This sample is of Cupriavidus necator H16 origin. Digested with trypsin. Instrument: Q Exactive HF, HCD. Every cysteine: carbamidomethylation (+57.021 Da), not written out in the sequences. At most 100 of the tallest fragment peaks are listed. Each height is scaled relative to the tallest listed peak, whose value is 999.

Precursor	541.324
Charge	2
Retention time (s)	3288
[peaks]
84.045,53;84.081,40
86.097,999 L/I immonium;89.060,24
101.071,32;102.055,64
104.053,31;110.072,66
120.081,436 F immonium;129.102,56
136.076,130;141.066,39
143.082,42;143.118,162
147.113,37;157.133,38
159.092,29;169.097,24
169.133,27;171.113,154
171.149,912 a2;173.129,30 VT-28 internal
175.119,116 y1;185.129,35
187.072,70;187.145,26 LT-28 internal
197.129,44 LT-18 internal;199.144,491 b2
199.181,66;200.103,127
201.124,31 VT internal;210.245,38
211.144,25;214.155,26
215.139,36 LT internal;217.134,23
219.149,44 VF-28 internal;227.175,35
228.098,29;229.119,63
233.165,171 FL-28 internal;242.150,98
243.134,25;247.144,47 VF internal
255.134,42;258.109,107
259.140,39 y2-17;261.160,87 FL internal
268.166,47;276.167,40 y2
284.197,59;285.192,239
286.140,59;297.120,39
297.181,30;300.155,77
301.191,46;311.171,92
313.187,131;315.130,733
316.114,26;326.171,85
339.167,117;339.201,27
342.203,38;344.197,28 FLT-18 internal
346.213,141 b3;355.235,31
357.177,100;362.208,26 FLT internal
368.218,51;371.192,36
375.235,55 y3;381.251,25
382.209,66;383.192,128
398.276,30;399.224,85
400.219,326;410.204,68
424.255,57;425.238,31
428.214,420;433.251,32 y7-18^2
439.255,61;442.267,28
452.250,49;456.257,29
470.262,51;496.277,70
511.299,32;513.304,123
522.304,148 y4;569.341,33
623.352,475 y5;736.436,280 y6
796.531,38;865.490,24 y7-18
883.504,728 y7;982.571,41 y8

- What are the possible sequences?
  VVFLTFVTR, secure, 99%

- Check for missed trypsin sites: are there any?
  The peptide contains none.